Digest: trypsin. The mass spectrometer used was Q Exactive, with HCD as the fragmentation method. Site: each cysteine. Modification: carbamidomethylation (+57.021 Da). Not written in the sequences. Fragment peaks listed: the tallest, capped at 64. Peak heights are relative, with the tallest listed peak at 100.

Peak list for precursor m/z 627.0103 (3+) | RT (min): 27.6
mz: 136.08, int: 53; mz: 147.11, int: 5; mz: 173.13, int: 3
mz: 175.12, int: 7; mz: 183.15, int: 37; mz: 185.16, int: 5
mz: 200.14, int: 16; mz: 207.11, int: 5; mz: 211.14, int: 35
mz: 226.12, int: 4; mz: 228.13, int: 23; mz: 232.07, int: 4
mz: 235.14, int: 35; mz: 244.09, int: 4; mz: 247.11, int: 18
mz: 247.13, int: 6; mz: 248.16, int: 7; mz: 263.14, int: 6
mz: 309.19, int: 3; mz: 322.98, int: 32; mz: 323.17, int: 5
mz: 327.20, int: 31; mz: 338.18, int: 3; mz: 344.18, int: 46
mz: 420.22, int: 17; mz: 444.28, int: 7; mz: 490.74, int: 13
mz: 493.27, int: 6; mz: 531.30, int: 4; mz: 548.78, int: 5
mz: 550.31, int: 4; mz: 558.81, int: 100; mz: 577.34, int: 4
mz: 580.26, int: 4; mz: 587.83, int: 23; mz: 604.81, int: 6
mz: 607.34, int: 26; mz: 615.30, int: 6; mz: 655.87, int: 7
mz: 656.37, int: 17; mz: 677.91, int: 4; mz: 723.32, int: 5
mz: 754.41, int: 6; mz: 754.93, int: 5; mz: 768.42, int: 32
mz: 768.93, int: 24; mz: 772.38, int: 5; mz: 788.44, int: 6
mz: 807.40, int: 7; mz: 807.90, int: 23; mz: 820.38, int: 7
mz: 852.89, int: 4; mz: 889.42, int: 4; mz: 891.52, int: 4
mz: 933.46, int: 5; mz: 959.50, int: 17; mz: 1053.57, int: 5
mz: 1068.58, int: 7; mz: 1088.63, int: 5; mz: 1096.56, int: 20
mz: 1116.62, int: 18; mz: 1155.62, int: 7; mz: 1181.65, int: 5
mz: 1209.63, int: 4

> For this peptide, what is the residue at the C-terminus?
Aspartate, written D.

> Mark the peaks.
247.13 = y2, 344.18 = y3, 228.13 = b2, 327.20 = b3, 577.34 = b5, 891.52 = b8, 1116.62 = b11, 558.81 = b11++, 607.34 = b12++, 655.87 = b13++, 768.42 = b15++, 309.19 = b3-H2O, 550.31 = b11-NH3++, 200.14 = a2, 226.12 = internal-PGA, 323.17 = internal-PPQ, 338.18 = internal-LHS, 420.22 = internal-PPPQ

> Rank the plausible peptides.
  NLVLHSARPGAPPPQPLD, confident, 99%

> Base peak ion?
The peak at m/z 558.81 is assigned to b11++, which represents the first 11 residues (NLVLHSARPGA), charge 2+.

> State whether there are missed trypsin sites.
The peptide contains none.

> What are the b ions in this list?
b2, b3, b5, b8, b11, b12, b13 and b15.

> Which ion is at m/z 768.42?
The ion b15++ gives the peak at m/z 768.42; it corresponds to the first 15 residues (NLVLHSARPGAPPPQ), charge 2+.